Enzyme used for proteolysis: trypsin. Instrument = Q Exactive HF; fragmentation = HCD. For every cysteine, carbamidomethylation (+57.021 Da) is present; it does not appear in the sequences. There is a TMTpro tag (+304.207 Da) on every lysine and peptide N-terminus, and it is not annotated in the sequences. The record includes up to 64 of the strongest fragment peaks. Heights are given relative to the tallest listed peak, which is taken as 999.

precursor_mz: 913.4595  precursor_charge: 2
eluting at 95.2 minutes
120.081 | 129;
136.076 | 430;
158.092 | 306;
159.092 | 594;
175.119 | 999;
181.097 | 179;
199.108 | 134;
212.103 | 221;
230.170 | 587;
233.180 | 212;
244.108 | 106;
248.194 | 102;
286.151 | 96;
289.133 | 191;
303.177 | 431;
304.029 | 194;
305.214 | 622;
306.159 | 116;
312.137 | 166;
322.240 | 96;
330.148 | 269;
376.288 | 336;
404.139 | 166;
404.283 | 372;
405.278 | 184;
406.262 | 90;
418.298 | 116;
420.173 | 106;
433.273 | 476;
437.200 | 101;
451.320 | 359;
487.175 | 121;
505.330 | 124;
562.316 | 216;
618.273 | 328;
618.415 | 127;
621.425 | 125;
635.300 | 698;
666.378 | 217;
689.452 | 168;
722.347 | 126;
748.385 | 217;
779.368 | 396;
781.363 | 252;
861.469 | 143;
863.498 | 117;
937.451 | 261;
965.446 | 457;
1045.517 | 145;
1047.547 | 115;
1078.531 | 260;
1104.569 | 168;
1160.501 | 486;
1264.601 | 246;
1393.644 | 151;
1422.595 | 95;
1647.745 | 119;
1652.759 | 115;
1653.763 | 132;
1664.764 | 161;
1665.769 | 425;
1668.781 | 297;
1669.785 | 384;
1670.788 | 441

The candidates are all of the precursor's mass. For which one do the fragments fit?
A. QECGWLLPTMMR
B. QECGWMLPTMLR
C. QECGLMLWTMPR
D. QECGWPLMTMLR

(A)

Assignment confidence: very strong, 99%
Ion assignments:
y1: 175.119
y2: 306.159
y3: 437.200
y5: 635.300
y6: 748.385
y7: 861.469
y8: 1047.547
y9: 1104.569
y10: 1264.601
y11: 1393.644
b1: 433.273
b2: 562.316
b3: 722.347
b4: 779.368
b5: 965.446
b6: 1078.531
y1-17: 158.092
y2-17: 289.133
y3-17: 420.173
y5-17: 618.273
a1: 405.278
a5: 937.451
internal PT-18: 181.097
internal PT: 199.108
internal GW: 244.108
internal PTM-18: 312.137
internal PTM: 330.148
internal CGW: 404.139
imm(W): 159.092
intact tag: 305.214
Probably co-isolated: VFDYSEYWEGAR/2 at m/z 913.44, with y3 303.177, b3 666.378, y6 781.363, b6 1045.517, y9 1160.501, y11 1422.595